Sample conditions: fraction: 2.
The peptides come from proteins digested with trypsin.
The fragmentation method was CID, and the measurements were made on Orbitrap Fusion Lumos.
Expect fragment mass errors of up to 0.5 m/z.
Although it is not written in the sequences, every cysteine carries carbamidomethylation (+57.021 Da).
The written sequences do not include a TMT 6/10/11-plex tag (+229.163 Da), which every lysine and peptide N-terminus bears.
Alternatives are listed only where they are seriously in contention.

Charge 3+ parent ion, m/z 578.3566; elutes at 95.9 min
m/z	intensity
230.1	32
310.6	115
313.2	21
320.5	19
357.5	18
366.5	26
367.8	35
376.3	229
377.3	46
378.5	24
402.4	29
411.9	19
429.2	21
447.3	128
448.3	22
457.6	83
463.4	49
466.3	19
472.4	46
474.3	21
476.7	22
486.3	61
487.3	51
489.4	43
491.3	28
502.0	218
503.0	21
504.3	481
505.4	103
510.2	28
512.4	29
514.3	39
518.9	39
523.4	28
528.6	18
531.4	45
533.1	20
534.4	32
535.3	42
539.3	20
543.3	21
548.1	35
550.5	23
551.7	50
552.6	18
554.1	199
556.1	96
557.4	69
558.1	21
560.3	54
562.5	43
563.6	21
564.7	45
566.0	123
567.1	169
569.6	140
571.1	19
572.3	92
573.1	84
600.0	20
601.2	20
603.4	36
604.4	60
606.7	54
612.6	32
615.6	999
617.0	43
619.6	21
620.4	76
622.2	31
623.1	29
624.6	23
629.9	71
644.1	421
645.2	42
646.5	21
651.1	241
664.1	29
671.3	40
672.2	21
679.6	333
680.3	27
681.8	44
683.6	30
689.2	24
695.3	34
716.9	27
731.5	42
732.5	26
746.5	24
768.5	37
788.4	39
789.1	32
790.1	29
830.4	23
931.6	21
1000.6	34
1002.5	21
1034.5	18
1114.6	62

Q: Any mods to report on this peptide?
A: No reportable modification.

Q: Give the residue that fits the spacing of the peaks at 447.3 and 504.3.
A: The separation is 57.0, consistent with glycine (G) at residue mass 57.0.

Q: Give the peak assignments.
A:
376.3	y1
447.3	y2
504.3	y3
603.4	y4
531.4	b3
931.6	b7
566.0	b9 2+
615.6	b10 2+
644.1	b11 2+
679.6	b12 2+
457.6	b7-H2O 2+
502.0	y8 2+ or b8 2+
572.3	parent-H2O 3+
377.3	y1 isotope
448.3	y2 isotope
505.4	y3 isotope

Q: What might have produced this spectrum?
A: LSTSLSLAQVGAK (prob. 99%)

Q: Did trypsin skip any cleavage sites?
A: It has none.

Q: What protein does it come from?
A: Serpin B5 (SERPINB5, P36952), residues 35 to 47.

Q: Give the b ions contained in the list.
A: b3, b7, b9, b10, b11 and b12.